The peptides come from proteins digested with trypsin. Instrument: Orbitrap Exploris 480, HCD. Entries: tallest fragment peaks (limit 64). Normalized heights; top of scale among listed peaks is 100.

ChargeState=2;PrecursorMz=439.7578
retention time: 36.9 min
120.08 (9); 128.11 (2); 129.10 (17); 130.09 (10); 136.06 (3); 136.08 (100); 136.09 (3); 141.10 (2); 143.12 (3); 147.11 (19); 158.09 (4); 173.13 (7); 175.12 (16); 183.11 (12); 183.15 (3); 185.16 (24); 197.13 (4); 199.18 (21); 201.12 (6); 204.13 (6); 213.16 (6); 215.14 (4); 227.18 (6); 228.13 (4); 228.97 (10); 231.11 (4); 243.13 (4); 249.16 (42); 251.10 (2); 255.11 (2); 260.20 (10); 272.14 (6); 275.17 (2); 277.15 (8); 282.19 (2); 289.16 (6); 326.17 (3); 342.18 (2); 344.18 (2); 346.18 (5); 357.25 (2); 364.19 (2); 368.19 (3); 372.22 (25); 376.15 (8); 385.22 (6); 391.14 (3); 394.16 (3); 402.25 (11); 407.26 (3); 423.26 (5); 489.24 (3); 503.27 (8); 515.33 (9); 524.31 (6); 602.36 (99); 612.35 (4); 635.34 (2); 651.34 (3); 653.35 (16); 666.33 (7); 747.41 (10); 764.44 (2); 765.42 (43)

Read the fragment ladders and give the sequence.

The uncharged mass of the precursor at m/z 439.7578 (2+) is 877.501 Da.

From a start of water plus a proton (19.018), the y ions read from the C-terminal end:
y1 175.12: +156.10 = R
y2 289.16: +114.04 = N
y3 402.25: +113.09 = L/I
y4 515.33: +113.08 = L/I
y5 602.36: +87.03 = S
y6 765.42: +163.06 = Y
The gap from the last y ion to the whole peptide (MH+) is 113.09, which corresponds to L/I

b ladder, read from the N-terminal end, beginning with a proton (1.007):
b2 277.15: +276.14 = a mass that would fit L/I + Y
b3 364.19: +87.04 = S

The matched peptide is IYSILNR, calculated mass 877.502 Da. Caveat: nothing in these steps tells L from I.

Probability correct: 0.99
Peak assignments: 136.08: immonium Y, 158.09: y1-NH3, 173.13: SI-CO internal, 175.12: y1, 183.11: SI-H2O internal, 199.18: IL-CO internal, 201.12: SI internal, 227.18: IL internal, 228.13: LN internal, 249.16: a2, 251.10: YS internal, 272.14: y2-NH3, 277.15: b2, 289.16: y2, 346.18: b3-H2O, 364.19: b3, 385.22: y3-NH3, 402.25: y3, 515.33: y4, 602.36: y5, 747.41: y6-H2O, 765.42: y6